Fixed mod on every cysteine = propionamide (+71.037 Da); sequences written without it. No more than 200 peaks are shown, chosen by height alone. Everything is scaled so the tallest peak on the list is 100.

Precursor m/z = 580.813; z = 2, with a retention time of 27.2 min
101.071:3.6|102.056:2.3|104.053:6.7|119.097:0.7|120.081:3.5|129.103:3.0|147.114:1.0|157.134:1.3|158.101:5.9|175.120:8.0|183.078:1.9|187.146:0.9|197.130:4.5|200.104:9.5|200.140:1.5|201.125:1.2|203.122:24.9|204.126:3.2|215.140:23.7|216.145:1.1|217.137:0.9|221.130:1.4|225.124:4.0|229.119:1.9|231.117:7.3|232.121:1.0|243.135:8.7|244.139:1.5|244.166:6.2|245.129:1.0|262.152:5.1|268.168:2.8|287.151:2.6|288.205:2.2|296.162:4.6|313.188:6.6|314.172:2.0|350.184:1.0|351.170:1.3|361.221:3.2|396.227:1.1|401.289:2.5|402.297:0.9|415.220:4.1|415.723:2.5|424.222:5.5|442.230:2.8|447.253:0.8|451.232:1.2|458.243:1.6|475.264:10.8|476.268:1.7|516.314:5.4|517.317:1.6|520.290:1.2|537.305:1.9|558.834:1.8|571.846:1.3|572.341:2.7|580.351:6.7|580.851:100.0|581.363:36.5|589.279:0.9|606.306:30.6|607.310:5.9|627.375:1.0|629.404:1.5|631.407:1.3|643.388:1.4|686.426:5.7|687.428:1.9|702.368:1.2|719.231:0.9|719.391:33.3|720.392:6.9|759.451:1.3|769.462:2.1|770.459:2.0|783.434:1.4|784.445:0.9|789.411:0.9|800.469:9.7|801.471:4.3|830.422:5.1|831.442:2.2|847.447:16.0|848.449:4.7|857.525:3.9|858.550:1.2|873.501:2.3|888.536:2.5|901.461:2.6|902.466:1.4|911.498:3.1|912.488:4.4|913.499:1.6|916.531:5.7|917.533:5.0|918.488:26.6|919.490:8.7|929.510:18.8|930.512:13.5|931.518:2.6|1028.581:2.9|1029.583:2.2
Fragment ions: 101.071 imm(Q), 102.056 a1, 104.053 imm(M), 175.120 y1, 200.104 internal AQ, 215.140 a2, 216.145 a2 isotope, 225.124 b2-H2O, 243.135 b2, 244.139 y2-H2O, 262.152 y2, 296.162 b3-H2O, 313.188 internal LAQ, 314.172 b3, 361.221 y3, 415.220 y7-H2O++, 415.723 y7-H2O++ isotope, 442.230 b4, 451.232 y8-NH3++, 458.243 y4-NH3, 475.264 y4, 476.268 y4 isotope, 537.305 b5-H2O, 589.279 y5-NH3, 606.306 y5, 607.310 y5 isotope, 702.368 y6-NH3, 719.391 y6, 720.392 y6 isotope, 830.422 y7-NH3, 847.447 y7, 848.449 y7 isotope, 901.461 y8-NH3, 902.466 y8-NH3 isotope, 918.488 y8, 919.490 y8 isotope
Peptide: ELAQLMNVSR
Confidence: very high
Chemical formula: C48H85N15O16S
Theoretical neutral mass: 1159.6019 Da
Explained intensity: 42%
Cleavages seen: 8 of 9
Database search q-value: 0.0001
Source protein: GntR family transcriptional regulator, transcriptional repressor for pyruvate dehydrogenase complex (SAMN02745219_00778, A0A1M6CW18)
Position in protein: 40-49
Measured neutral mass: 1159.611 Da
Stretches of unproven order: E1-L2

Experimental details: The sample comes from Desulfofundulus sp. TPOSR. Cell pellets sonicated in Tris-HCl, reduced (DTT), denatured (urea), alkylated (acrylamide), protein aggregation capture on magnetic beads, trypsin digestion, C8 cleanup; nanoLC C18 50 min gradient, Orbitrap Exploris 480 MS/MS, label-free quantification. Sample details: strain: TPOSR (DSM 110707); genome: GCF_011393055.1; material: cells; treatment: lactate (20 mM) as electron donor; time: mid-exponential phase. Proteins were subjected to digestion with trypsin. Data were collected with HCD fragmentation on Orbitrap Exploris 480.